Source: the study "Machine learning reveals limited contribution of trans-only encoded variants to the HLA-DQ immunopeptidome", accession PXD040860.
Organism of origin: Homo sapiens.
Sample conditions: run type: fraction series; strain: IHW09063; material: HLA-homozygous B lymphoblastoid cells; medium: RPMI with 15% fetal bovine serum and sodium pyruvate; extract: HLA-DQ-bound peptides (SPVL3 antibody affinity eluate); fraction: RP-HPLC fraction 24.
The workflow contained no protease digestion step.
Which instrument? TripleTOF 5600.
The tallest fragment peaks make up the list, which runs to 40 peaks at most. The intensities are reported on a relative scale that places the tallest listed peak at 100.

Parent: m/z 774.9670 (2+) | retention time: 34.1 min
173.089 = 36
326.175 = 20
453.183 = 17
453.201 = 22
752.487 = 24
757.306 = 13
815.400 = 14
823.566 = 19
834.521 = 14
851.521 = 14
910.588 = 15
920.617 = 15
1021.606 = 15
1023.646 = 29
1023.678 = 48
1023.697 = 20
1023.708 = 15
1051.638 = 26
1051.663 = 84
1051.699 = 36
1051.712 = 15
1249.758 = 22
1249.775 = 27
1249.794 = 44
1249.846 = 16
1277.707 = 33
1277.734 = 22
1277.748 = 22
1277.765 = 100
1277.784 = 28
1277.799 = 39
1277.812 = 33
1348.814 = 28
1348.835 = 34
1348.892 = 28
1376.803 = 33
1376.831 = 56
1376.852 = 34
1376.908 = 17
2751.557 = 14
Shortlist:
#1 RLLLQQVSLPEVPG - 90%
Modified residues: none
Molecular formula: C70H121N19O20
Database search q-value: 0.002
Species: Bos taurus
Interpreted peaks: 173.089 [y2], 326.175 [PEV internal], 752.487 [b6], 834.521 [b7-NH3], 851.521 [b7], 1023.678 [a9], 1051.663 [b9], 1249.758 [a11], 1277.765 [b11], 1348.835 [a12], 1376.831 [b12]